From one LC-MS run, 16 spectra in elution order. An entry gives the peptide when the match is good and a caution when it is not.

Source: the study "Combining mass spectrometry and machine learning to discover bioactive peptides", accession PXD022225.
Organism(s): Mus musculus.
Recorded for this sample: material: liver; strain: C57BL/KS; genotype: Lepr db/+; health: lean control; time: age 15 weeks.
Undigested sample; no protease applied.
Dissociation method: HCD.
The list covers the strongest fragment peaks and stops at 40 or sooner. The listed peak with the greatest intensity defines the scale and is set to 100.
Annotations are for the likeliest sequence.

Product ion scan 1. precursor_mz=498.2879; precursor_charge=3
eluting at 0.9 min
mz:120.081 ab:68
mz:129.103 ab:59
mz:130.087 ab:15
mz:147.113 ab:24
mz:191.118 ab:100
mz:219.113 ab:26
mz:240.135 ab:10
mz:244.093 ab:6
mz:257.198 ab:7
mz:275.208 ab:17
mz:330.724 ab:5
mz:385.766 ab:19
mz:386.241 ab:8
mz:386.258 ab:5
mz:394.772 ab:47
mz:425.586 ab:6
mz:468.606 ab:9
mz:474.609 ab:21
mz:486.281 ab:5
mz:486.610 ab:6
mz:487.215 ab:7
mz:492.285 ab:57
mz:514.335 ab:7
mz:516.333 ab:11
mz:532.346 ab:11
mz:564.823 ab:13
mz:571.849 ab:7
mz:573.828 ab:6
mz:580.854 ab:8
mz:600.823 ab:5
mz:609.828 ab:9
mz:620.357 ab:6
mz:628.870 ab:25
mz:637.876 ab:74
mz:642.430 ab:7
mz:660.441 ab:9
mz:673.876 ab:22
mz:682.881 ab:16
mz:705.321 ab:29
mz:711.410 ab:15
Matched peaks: y1 +K 147.113 | y2 +K 275.208 | y4 +KE 532.346 | y5 +K 660.441 | y5++ 330.724 | y6++ +K 394.772 | y8++ +KD 516.333 | y9++ +E 580.854 | y10++ +N 637.876 | y10+++ 425.586 | y11++ +F 711.410 | y11+++ 474.609 | b2 +AF 219.113 | b6 705.321 | b10++ 609.828 | b11++ +K 673.876 | y1-H2O 129.103 | y1-NH3 130.087 | y2-H2O 257.198 | y3-H2O 386.241 | y4-H2O 514.335 | y5-H2O 642.430 | y6-H2O++ 385.766 | y6-NH3++ 386.258 | y9-H2O++ 571.849 | y10-H2O++ 628.870 | b10-H2O++ 600.823 | a2 191.118 | parent-H2O+++ 492.285 | int NE 244.093 | int NEKD 487.215 | imm. F 120.081
Top hit: AFNEKDKKKEKK (confidence 0.99)
Molecular formula: C66H113N19O20
Calculated mass: 1491.8409 Da
Explained intensity: 91%
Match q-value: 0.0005
Observed mass: 1491.842 Da

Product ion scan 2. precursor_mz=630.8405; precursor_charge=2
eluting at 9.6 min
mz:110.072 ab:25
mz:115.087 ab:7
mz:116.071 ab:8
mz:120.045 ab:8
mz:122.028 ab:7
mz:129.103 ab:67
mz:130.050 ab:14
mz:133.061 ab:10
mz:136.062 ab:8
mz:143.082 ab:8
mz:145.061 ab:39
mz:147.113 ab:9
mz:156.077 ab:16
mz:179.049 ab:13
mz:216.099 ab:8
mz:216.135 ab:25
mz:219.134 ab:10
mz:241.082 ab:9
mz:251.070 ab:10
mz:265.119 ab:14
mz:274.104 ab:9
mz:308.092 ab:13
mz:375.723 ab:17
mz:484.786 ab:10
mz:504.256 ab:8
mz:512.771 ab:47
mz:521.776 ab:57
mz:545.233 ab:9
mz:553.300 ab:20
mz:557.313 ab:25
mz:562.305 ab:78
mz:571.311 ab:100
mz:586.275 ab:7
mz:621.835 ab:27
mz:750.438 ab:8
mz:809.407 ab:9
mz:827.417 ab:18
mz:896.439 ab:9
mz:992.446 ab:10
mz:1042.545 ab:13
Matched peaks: y2 +VT 219.134 | y8++ 484.786 | b4 586.275 | b6 +LQ 827.417 | b8 +SK 1042.545 | b8++ 521.776 | b9++ +V 571.311 | y9-H2O++ 557.313 | b6-H2O 809.407 | b7-H2O 896.439 | b8-H2O++ 512.771 | b9-H2O++ 562.305 | a2 265.119 | parent-H2O++ 621.835 | int QS 216.099 | int SK 216.135 | imm. H 110.072
Top hit: EYHRLQSKVT (confidence 0.99)
Molecular formula: C55H89N17O17
Calculated mass: 1259.6622 Da
Explained intensity: 60%
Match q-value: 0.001
Observed mass: 1259.666 Da

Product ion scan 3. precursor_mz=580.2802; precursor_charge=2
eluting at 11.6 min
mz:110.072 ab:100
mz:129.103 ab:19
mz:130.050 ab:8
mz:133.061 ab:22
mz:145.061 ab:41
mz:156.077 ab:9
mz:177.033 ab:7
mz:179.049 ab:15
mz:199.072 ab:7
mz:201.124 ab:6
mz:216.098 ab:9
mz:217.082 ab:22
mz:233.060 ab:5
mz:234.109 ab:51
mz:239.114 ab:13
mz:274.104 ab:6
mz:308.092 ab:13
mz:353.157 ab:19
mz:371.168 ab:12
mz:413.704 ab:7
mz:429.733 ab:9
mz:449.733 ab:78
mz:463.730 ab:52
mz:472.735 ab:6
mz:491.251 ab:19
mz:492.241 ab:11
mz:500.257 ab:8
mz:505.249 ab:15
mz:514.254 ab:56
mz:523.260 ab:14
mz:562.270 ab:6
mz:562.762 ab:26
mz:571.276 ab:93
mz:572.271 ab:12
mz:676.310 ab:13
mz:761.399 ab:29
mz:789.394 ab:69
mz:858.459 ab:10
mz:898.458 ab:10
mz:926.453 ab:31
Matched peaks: y1 +N 133.061 | y2 +T 234.109 | y3 +H 371.168 | b2 +IS 201.124 | b6 676.310 | b7 +I 789.394 | b8 +H 926.453 | b8++ 463.730 | b9++ +T 514.254 | y2-H2O 216.098 | y2-NH3 217.082 | y3-H2O 353.157 | y7-H2O++ 413.704 | b9-H2O++ 505.249 | a7 761.399 | a8 898.458 | parent-H2O++ 571.276 | int HT 239.114 | imm. H 110.072
Top hit: ISDRTCIHTN (confidence 0.99)
Molecular formula: C46H78N16O17S
Calculated mass: 1158.5452 Da
Explained intensity: 66%
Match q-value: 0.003
Observed mass: 1158.546 Da

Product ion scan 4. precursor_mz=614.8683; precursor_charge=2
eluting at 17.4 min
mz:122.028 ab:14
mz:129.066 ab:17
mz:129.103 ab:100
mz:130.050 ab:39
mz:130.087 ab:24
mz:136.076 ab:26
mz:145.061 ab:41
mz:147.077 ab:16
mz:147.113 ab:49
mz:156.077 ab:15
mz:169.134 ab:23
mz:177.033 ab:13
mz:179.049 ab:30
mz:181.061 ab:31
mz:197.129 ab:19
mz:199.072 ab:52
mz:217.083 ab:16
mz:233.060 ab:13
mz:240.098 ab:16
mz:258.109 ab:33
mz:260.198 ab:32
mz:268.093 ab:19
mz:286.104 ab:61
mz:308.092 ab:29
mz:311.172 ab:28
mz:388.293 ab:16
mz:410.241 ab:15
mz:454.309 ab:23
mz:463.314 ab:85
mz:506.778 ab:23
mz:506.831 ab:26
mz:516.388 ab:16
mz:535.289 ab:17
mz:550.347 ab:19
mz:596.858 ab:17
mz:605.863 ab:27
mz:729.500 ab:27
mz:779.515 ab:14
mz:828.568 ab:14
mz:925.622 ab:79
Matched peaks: y1 +K 147.113 | y2 +L 260.198 | y3 +K 388.293 | y4 +K 516.388 | y6 +NV 729.500 | y7 +V 828.568 | y8 +P 925.622 | y8++ 463.314 | y9++ +S 506.831 | y10++ +S 550.347 | b1 +[+42.0106]-S 130.050 | b2 +S 217.083 | y1-H2O 129.103 | y1-NH3 130.087 | b2-H2O 199.072 | b3-H2O 286.104 | parent-H2O++ 605.863 | int PV-CO 169.134 | int PV 197.129 | int PVN 311.172 | int PVNV 410.241
Top hit: [+42.0106]-SSSPVNVKKLK (confidence 0.99)
Molecular formula: C54H97N15O17
Calculated mass: 1227.7187 Da
Explained intensity: 65%
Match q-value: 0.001
Observed mass: 1227.722 Da

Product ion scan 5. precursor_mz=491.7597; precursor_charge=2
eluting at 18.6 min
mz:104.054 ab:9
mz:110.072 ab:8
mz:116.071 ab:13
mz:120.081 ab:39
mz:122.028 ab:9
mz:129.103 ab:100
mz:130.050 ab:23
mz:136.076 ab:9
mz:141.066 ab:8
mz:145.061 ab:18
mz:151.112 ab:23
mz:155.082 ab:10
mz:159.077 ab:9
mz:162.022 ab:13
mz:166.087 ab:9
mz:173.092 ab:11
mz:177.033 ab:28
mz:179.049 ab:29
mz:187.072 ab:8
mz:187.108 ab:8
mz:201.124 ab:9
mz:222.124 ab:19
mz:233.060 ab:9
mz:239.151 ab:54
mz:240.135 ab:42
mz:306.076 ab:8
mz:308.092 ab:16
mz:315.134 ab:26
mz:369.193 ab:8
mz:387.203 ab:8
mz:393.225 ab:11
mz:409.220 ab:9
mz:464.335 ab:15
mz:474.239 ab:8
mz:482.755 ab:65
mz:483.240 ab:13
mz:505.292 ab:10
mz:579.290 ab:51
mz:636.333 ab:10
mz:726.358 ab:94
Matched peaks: y1 +F 166.087 | y3 +RA 393.225 | y5 +GE 579.290 | y6 +F 726.358 | b7++ 409.220 | b2-H2O 239.151 | b2-NH3 240.135 | b3-NH3 387.203 | b4-H2O++ 222.124 | parent-H2O++ 482.755 | int GE-CO 159.077 | int GE 187.072 | imm. F 120.081
Top hit: QKFGERAF (confidence 0.95)
Molecular formula: C45H67N13O12
Calculated mass: 981.5032 Da
Explained intensity: 48%
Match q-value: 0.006
Observed mass: 981.505 Da

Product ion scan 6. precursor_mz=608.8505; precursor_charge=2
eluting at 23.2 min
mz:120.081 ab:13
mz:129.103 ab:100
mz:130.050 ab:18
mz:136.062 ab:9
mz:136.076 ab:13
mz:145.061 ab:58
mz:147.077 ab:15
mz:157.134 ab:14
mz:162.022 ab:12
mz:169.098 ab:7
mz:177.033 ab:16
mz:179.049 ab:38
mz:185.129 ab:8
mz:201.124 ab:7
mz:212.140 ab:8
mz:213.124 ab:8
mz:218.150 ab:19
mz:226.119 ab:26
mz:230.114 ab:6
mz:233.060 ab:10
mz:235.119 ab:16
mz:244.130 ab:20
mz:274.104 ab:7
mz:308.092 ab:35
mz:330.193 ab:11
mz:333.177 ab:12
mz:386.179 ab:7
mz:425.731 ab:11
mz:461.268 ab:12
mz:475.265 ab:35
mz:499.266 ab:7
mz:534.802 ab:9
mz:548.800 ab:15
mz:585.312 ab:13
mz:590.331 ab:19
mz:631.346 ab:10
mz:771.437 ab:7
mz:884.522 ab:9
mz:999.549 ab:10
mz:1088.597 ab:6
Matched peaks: y2 +KA 218.150 | y3 +D 333.177 | y10 1088.597 | b7 771.437 | b8 +I 884.522 | b9 +D 999.549 | y2-NH3 201.124 | b2-H2O 212.140 | b2-NH3 213.124
Top hit: KTQVQSVIDKA (confidence 0.90)
Molecular formula: C52H93N15O18
Calculated mass: 1215.6823 Da
Explained intensity: 13%
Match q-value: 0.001
Observed mass: 1215.686 Da

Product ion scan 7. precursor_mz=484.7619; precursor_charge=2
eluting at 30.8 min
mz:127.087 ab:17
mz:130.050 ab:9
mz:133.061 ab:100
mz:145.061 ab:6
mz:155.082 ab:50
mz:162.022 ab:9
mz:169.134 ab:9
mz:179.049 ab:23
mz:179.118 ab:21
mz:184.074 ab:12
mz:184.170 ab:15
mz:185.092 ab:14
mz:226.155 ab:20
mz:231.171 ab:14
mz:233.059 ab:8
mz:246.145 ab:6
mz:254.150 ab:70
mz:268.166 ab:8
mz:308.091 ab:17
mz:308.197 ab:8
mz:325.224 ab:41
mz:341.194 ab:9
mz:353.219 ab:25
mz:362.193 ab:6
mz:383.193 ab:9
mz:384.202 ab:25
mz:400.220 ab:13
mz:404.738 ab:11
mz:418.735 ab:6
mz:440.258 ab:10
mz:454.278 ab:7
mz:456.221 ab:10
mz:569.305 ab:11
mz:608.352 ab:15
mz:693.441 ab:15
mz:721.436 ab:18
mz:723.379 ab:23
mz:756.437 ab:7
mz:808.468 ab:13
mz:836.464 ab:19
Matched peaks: y1 +N 133.061 | y2 +I 246.145 | y4 +PG 400.220 | y7 +SRL 756.437 | b4 456.221 | b5 +L 569.305 | b7 +PG 723.379 | b7++ 362.193 | b8 +I 836.464 | b8++ 418.735 | y4-NH3 383.193 | a2 185.092 | a8 808.468 | int LPG 268.166 | int PSR 341.194 | int PSRL 454.278 | int PSRLPG 608.352
Top hit: DPSRLPGIN (confidence 0.99)
Molecular formula: C41H69N13O14
Calculated mass: 967.5087 Da
Explained intensity: 38%
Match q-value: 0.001
Observed mass: 967.509 Da

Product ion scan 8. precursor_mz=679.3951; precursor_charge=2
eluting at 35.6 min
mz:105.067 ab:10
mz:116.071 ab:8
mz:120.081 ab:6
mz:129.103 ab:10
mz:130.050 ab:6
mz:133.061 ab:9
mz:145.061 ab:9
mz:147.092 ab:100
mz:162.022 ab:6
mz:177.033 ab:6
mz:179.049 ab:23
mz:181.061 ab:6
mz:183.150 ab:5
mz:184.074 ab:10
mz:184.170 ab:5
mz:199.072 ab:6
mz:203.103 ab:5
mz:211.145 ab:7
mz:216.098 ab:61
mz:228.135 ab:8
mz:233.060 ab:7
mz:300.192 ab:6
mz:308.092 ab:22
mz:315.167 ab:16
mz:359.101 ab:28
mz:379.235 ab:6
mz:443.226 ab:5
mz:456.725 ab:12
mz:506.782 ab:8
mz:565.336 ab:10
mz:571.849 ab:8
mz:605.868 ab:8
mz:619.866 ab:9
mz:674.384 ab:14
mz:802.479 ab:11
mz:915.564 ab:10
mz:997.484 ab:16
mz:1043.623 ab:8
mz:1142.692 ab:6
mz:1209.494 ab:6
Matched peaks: y6 674.384 | y7 +K 802.479 | y8 +L 915.564 | y9 +Q 1043.623 | y10 +V 1142.692 | y10++ 571.849 | b2 +SQ 216.098 | b3 +V 315.167 | b4 +Q 443.226 | b9++ 506.782 | b11++ +LL 619.866 | b2-NH3 199.072
Top hit: SQVQLKGRDLLT (confidence 0.99)
Molecular formula: C58H104N18O19
Calculated mass: 1356.7725 Da
Explained intensity: 31%
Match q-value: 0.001
Observed mass: 1356.776 Da

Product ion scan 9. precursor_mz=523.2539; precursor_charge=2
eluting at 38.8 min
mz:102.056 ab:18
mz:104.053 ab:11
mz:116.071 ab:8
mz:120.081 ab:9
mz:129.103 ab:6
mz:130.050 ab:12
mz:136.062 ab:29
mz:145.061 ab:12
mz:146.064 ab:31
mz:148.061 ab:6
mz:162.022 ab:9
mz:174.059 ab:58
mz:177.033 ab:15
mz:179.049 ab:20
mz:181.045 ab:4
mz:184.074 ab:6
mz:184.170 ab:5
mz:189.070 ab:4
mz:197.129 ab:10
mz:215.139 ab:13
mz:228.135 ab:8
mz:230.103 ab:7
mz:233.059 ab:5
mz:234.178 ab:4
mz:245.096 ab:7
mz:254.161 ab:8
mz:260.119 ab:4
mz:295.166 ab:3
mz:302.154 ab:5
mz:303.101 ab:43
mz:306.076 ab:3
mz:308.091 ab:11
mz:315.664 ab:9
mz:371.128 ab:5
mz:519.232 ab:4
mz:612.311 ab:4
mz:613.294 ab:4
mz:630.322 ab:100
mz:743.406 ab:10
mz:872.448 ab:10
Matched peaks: y1 +E 148.061 | y5 630.322 | y5++ 315.664 | y6 +I 743.406 | y7 +E 872.448 | b1 +[+42.0106]-M 174.059 | b2 +E 303.101 | y1-H2O 130.050 | y5-H2O 612.311 | y5-NH3 613.294 | a1 146.064 | int PR 254.161 | imm. E 102.056 | imm. M 104.053
Top hit: [+42.0106]-MEIPRQTE (confidence 0.99)
Molecular formula: C43H72N12O16S
Calculated mass: 1044.4910 Da
Explained intensity: 60%
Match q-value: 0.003
Observed mass: 1044.493 Da

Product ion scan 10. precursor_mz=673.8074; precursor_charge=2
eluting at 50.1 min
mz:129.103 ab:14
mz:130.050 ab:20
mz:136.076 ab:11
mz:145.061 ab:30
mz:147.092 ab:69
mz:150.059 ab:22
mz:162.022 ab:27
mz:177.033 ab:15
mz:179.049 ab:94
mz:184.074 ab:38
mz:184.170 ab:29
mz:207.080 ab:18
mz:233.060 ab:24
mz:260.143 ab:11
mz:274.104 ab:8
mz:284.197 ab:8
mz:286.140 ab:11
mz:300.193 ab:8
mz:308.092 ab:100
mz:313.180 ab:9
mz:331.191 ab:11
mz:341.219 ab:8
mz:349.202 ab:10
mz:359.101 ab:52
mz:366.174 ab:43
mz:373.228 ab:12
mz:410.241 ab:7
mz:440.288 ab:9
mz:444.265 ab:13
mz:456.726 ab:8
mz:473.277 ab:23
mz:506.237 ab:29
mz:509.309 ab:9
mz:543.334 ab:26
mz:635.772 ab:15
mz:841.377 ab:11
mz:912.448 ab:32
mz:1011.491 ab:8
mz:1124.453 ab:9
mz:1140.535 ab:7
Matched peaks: y1 +M 150.059 | y2 +G 207.080 | y8 841.377 | b1 +[+42.0106]-S 130.050 | b4 +YGR 506.237 | b9 1011.491 | b10 +E 1140.535 | imm. Y 136.076
Top hit: [+42.0106]-SYGRPPPDVEGM (confidence 0.90)
Molecular formula: C58H87N15O20S
Calculated mass: 1345.5973 Da
Explained intensity: 14%
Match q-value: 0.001
Observed mass: 1345.600 Da

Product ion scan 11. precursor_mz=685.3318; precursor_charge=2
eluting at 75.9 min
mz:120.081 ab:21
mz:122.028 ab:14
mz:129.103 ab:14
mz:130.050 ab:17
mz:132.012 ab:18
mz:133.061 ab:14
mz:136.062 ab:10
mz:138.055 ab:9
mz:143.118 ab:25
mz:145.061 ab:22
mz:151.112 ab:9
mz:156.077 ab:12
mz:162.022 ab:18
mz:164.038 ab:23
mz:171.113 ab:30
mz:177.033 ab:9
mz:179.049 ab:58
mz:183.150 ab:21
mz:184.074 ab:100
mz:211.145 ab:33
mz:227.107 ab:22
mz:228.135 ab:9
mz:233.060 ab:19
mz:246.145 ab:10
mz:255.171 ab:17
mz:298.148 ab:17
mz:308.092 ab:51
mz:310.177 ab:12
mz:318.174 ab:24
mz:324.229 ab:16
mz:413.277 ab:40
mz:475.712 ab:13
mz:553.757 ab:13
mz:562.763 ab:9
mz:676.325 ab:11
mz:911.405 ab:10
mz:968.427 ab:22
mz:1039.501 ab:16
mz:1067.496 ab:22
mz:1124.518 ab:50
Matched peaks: y2 +GG 133.061 | y3 +L 246.145 | b9 911.405 | b10 +G 968.427 | b11 +V 1067.496 | b12 +G 1124.518 | b12++ 562.763 | y3-H2O 228.135 | b10-H2O++ 475.712 | b12-H2O++ 553.757 | a11 1039.501 | parent-H2O++ 676.325 | imm. F 120.081
Top hit: SSFRGSMGTGVGLGG (confidence 0.90)
Molecular formula: C56H92N18O20S
Calculated mass: 1368.6456 Da
Explained intensity: 25%
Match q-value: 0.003
Observed mass: 1368.649 Da

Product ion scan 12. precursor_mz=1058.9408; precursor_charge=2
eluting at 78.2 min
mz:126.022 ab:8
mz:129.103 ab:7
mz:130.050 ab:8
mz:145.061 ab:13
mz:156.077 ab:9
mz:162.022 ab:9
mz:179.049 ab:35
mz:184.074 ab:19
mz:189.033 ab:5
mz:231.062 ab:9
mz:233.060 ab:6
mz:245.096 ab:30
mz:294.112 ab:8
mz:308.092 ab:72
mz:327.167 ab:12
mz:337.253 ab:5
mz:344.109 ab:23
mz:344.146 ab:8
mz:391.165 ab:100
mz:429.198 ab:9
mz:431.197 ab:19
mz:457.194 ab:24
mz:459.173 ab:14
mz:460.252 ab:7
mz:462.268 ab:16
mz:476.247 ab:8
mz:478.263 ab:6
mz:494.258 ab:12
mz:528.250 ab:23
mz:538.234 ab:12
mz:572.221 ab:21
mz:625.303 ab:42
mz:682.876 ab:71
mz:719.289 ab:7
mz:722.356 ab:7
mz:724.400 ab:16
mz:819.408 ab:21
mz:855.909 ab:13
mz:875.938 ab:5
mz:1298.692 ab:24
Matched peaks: y2 +M[+15.9949]Q 294.112 | y3 +P 391.165 | y4 +F 538.234 | b3 +[+42.0106]-ADD 344.109 | b4 +L 457.194 | b5 +D 572.221 | b6 +F 719.289 | y1-NH3 130.050 | y3-CH4SO 327.167 | a4 429.198 | int DDL 344.146 | int DDLD 459.173
Top hit: [+42.0106]-ADDLDFETGDAGASATFPM[+15.9949]Q (confidence 0.90)
Molecular formula: C89H129N21O37S
Calculated mass: 2115.8579 Da
Explained intensity: 32%
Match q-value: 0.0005
Observed mass: 2115.867 Da

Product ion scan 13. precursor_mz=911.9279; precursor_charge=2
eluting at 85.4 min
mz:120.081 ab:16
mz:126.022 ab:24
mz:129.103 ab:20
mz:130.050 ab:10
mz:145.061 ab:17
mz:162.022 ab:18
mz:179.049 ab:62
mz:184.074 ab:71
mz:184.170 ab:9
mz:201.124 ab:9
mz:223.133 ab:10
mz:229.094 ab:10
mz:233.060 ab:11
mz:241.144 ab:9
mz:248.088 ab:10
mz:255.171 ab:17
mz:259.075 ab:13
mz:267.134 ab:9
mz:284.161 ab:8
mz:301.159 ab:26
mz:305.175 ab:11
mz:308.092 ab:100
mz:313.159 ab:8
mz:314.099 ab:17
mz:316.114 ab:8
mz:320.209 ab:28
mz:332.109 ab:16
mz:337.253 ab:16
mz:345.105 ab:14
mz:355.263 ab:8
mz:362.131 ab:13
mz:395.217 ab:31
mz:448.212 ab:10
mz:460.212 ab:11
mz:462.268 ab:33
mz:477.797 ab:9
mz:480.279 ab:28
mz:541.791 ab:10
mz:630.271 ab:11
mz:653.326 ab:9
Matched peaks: y2 +ND 248.088 | y3 +N 362.131 | b3 +DSE 332.109 | y3-NH3 345.105 | b3-H2O 314.099 | imm. F 120.081
Top hit: DSELQLSTGNGLFVNND (confidence 0.60)
Observed mass: 1821.841 Da

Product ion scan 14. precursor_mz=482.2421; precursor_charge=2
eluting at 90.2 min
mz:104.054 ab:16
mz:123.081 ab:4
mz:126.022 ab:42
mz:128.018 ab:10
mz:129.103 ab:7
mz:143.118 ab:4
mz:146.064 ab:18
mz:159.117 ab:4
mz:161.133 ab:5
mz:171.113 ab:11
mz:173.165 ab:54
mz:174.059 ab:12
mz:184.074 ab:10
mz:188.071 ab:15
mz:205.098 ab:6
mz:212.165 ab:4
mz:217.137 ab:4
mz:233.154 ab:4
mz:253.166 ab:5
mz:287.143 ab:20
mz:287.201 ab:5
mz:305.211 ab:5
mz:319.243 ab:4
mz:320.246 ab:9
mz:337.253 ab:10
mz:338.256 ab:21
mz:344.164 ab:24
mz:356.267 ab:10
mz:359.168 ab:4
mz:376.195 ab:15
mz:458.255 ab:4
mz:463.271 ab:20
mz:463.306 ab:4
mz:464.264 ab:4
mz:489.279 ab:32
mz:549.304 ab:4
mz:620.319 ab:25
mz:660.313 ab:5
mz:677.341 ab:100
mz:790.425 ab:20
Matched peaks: y3 +RNS 376.195 | y4 +I 489.279 | y5 +M 620.319 | y6 +G 677.341 | y7 +L 790.425 | b1 +[+42.0106]-M 174.059 | b2 +L 287.143 | b3 +G 344.164 | y3-NH3 359.168 | y6-NH3 660.313 | a1 146.064 | int LG-CO 143.118 | int LG 171.113 | int GMIR 458.255 | imm. M 104.054
Top hit: [+42.0106]-MLGMIRNS (confidence 0.99)
Molecular formula: C39H70N12O12S2
Calculated mass: 962.4678 Da
Explained intensity: 53%
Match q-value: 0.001
Observed mass: 962.470 Da

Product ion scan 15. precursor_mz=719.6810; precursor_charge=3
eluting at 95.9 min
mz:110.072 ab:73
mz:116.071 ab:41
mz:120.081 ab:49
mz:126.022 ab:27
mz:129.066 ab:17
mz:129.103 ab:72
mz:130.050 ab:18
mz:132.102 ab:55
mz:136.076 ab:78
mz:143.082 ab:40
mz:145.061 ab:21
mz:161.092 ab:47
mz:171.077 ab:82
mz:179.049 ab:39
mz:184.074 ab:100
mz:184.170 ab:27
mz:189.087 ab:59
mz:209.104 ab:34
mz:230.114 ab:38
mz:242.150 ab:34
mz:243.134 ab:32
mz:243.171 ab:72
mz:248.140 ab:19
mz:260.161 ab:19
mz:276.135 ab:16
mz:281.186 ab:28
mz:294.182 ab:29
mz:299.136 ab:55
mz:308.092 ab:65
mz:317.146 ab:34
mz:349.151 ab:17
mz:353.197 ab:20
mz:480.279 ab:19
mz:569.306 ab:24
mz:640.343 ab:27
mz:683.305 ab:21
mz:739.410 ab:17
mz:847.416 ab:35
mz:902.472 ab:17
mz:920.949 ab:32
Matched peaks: y1 +L 132.102 | y2 +Q 260.161 | y5 +HAT 569.306 | y6 +A 640.343 | y7 +V 739.410 | y8 +Y 902.472 | y16++ 847.416 | y17++ +F 920.949 | b2 +ST 189.087 | b3 +Q 317.146 | y2-H2O 242.150 | y2-NH3 243.134 | b2-H2O 171.077 | b3-H2O 299.136 | a2 161.092 | int AH 209.104 | int TQ 230.114 | int QF-CO 248.140 | int QF 276.135 | int GGYA 349.151 | imm. H 110.072 | imm. F 120.081 | imm. Y 136.076
Top hit: STQFGGYAKEADYVAHATQL (confidence 0.90)
Molecular formula: C96H141N25O32
Calculated mass: 2156.0174 Da
Explained intensity: 58%
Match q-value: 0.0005
Observed mass: 2156.021 Da

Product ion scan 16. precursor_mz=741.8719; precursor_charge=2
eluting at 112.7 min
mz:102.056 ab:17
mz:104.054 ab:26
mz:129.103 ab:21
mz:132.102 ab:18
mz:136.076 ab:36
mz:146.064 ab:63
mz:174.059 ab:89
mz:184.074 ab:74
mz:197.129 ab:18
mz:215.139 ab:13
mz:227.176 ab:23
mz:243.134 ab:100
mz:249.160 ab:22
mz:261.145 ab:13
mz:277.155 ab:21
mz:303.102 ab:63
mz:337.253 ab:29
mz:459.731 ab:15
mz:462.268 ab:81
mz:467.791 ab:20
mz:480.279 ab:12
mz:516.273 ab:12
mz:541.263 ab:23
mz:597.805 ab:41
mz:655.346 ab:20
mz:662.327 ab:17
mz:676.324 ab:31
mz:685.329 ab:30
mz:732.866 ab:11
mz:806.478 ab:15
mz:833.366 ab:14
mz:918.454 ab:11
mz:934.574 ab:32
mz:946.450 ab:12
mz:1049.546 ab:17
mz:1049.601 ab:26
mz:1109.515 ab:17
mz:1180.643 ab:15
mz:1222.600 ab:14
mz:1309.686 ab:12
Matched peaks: y1 +L 132.102 | y2 +E 261.145 | y6 806.478 | y7 +K 934.574 | y7++ 467.791 | y8 +D 1049.601 | y9 +M 1180.643 | y10 +E 1309.686 | y10++ 655.346 | b1 +[+42.0106]-M 174.059 | b2 +E 303.102 | b6 833.366 | b7 +I 946.450 | b8 +Y 1109.515 | b9 +L 1222.600 | b10++ +E 676.324 | y2-H2O 243.134 | a1 146.064 | a7 918.454 | parent-H2O++ 732.866 | int IY-CO 249.160 | int IY 277.155 | imm. E 102.056 | imm. M 104.054 | imm. Y 136.076
Top hit: [+42.0106]-MEMDKRIYLEL (confidence 0.99)
Molecular formula: C65H107N15O20S2
Calculated mass: 1481.7258 Da
Explained intensity: 63%
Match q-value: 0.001
Observed mass: 1481.729 Da